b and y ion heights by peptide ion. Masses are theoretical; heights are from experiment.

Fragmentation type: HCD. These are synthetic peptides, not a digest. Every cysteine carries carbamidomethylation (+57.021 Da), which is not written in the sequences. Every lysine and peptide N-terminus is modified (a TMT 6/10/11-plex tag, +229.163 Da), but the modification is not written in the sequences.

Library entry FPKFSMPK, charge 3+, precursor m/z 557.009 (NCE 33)
237.168 20 y2++
376.276 40 y1+
377.239 400 b1+
416.278 70 b3++
473.328 390 y2+
489.812 90 b4++
533.328 210 b5++
598.367 50 y6++
598.849 250 b6++
604.369 60 y3+
646.894 999 y7++
691.401 70 y4+
838.469 40 y5+
1196.690 20 b6+

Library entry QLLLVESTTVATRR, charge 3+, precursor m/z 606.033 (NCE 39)
175.119 640 y1+
252.156 26 y4++
301.690 77 y5++
331.220 26 y2+
352.214 102 y6++
358.229 359 b1+
402.738 77 y7++
432.268 51 y3+
446.254 384 y8++
471.313 589 b2+
503.305 128 y4+
510.775 102 y9++
560.309 51 y10++
584.397 999 b3+
602.373 102 y5+
616.852 77 y11++
673.394 77 y12++
697.481 922 b4+
703.421 102 y6+
729.936 102 y13++
796.549 256 b5+
804.469 51 y7+
821.490 102 b13++
891.501 77 y8+
925.592 102 b6+
1012.624 26 b7+
1020.543 51 y9+

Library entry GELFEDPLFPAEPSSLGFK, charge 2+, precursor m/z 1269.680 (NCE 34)
287.192 10 b1+
376.276 100 y1+
416.234 100 b2+
523.344 40 y2+
529.318 120 b3+
580.366 160 y3+
676.387 100 b4+
693.450 40 y4+
780.482 40 y5+
805.429 150 b5+
867.514 10 y6+
920.456 999 b6+
964.567 400 y7+
1017.509 40 b7+
1093.609 60 y8+
1130.593 180 b8+
1164.646 20 y9+
1261.699 500 y10+
1277.661 260 b9+
1408.767 100 y11+
1445.751 20 b11+
1574.794 40 b12+
1618.904 210 y13+
1733.931 10 y14+

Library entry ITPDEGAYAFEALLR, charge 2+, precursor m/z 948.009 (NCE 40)
175.119 639 y1+
288.203 90 y2+
343.254 999 b1+
401.287 80 y3+
444.302 509 b2+
472.324 480 y4+
601.367 50 y5+
656.382 210 b4+
748.435 60 y6+
785.424 50 b5+
819.472 70 y7+
842.446 100 b6+
913.483 290 b7+
982.536 60 y8+
1053.573 30 y9+
1076.546 90 b8+
1110.594 170 y10+
1147.583 90 b9+
1239.637 270 y11+
1294.652 20 b10+
1354.664 40 y12+
1423.694 20 b11+
1451.717 120 y13+
1552.764 20 y14+

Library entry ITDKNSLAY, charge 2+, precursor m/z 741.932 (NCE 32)
182.081 20 y1+
253.118 20 y2+
343.254 230 b1+
444.302 70 b2+
458.797 70 b4++
515.818 170 b5++
559.329 999 b3+
615.877 709 b7++
651.395 789 b8++
916.587 10 b4+
924.535 210 y6+
1030.630 20 b5+
1039.562 50 y7+
1117.662 20 b6+
1140.610 160 y8+

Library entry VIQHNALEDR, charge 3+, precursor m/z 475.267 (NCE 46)
175.119 529 y1+
290.146 240 y2+
329.239 999 b1+
354.224 40 b4++
411.245 50 b5++
419.188 90 y3+
442.323 659 b2+
446.764 10 b6++
532.273 90 y4+
570.381 460 b3+
603.310 140 y5+
707.440 10 b4+
717.353 110 y6+
854.411 20 y7+

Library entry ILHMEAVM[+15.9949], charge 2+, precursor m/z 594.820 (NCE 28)
166.053 160 y1+
265.122 130 y2+
336.159 40 y3+
343.254 20 b1+
362.723 60 b4++
427.244 330 b5++
456.338 30 b2+
462.762 999 b6++
465.201 20 y4+
512.297 260 b7++
593.397 110 b3+
596.242 20 y5+
724.438 40 b4+
853.480 100 b5+
924.517 110 b6+
1023.586 70 b7+

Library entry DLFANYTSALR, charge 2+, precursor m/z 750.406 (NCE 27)
175.119 999 y1+
288.203 60 y2+
345.197 999 b1+
359.240 70 y3+
446.272 80 y4+
458.281 579 b2+
547.320 100 y5+
605.350 400 b3+
676.387 230 b4+
710.383 120 y6+
790.430 290 b5+
824.426 170 y7+
895.463 280 y8+
953.493 140 b6+
1042.532 280 y9+
1054.541 80 b7+
1141.573 60 b8+
1155.616 260 y10+
1212.610 150 b9+
1325.694 130 b10+

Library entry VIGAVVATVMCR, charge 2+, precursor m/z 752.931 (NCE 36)
175.119 430 y1+
329.239 999 b1+
335.150 50 y2+
442.323 300 b2+
466.190 50 y3+
499.344 170 b3+
565.258 40 y4+
570.381 280 b4+
666.306 50 y5+
669.450 380 b5+
737.343 110 y6+
768.518 200 b6+
836.412 140 y7+
839.555 140 b7+
935.480 100 y8+
940.603 100 b8+
1006.517 80 y9+
1039.671 10 b9+
1063.539 380 y10+
1170.712 20 b10+
1176.623 470 y11+

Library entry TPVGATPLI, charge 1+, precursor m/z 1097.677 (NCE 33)
245.186 40 y2+
331.218 669 b1+
342.239 190 y3+
428.271 20 b2+
443.286 100 y4+
527.339 320 b3+
584.361 310 b4+
655.398 749 b5+
756.445 999 b6+
767.466 210 y8+
853.498 20 b7+
966.582 180 b8+

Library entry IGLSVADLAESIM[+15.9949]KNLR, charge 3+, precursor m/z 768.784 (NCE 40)
175.119 609 y1+
288.203 120 y2+
343.254 739 b1+
380.256 170 y4++
400.276 559 b2+
402.246 150 y3+
510.315 10 y6++
513.360 490 b3+
553.831 40 y7++
600.392 689 b4+
618.353 10 y8++
699.460 400 b5+
710.413 80 y10++
759.504 80 y4+
770.497 180 b6+
885.524 999 b7+
906.539 20 y5+
981.548 10 y16++
998.608 160 b8+
1019.623 20 y6+
1065.616 10 b16++
1069.646 120 b9+
1198.688 80 b10+
1235.698 10 y8+
1285.720 30 b11+

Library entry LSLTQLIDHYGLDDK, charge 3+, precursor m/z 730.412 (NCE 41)
343.254 330 b1+
376.276 919 y1+
430.286 350 b2+
491.303 410 y2+
538.782 70 y7++
543.370 430 b3+
606.330 350 y3+
625.869 90 b9++
644.418 450 b4+
719.414 150 y4+
772.477 999 b5+
776.435 769 y5+
885.561 519 b6+
939.498 430 y6+
998.645 180 b7+
1076.557 120 y7+
1113.672 589 b8+
1191.584 40 y8+

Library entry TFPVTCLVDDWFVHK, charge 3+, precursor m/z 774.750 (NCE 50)
257.171 120 y2++
331.218 440 b1+
376.276 490 y1+
478.286 999 b2+
513.335 280 y2+
575.339 70 b3+
612.403 60 y3+
674.407 240 b4+
759.471 30 y4+
775.455 100 b5+
935.486 60 b6+
1048.570 10 b7+

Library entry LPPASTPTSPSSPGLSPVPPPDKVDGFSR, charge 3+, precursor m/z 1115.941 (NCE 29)
175.119 12 y1+
343.254 414 b1+
440.307 37 b2+
466.241 329 y4+
519.301 158 y7++
581.268 24 y5+
608.397 37 b4+
625.341 37 y9++
673.867 110 y10++
695.429 61 b5+
722.393 999 y11++
796.477 268 b6+
820.454 97 y13++
863.970 73 y14++
920.512 12 y15++
994.577 73 b8+
997.549 146 y17++
1037.594 146 y7+
1041.065 24 y18++
1081.609 268 b9+
1084.581 24 y19++
1133.107 61 y20++
1176.624 12 y21++
1249.674 73 y9+
1265.694 61 b11+
1275.674 85 y23++
1346.727 158 y10+
1352.726 231 b12+
1369.714 37 y25++
1440.792 49 b25++
1443.779 658 y11+
1453.759 61 y27++
1502.285 195 y28++
1506.800 24 b14+
1542.837 37 b27++
1619.884 37 b15+
1639.901 195 y13+
1706.916 49 b16+
1726.932 85 y14+
1903.037 61 b18+
1994.091 37 y17+